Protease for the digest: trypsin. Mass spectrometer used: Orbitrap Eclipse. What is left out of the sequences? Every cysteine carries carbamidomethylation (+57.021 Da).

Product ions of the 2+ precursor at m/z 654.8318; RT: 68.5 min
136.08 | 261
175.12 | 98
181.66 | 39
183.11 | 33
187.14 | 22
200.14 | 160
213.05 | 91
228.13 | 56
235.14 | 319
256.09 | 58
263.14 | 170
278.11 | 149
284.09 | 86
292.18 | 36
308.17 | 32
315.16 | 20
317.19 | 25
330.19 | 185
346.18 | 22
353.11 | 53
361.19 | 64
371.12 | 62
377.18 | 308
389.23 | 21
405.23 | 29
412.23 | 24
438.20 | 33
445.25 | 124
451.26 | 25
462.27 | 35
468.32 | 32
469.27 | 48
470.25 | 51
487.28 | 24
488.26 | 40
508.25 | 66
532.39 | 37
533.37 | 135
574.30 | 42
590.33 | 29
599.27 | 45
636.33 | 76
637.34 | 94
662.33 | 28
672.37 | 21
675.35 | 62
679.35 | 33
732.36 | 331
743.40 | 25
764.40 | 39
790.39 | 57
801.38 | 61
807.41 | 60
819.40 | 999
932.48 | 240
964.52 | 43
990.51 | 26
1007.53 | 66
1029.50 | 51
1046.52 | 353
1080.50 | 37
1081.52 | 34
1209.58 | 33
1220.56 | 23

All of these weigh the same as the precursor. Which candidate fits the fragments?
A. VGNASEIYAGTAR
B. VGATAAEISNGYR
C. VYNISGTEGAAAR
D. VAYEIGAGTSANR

C, which is VYNISGTEGAAAR. Matching the b and y ions to the spectrum gives 2 for A, 4 for B, 12 for C and 2 for D.

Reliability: high
Marked peaks:
imm. Y	136.08
y1	175.12
internal NI-CO	200.14
internal NI	228.13
a2	235.14
b2	263.14
internal YN	278.11
y3	317.19
b3	377.18
y5	445.25
y6	574.30
y7	675.35
y8	732.36
y9-H2O	801.38
y9	819.40
y10	932.48
y11-NH3	1029.50
y11	1046.52
y12	1209.58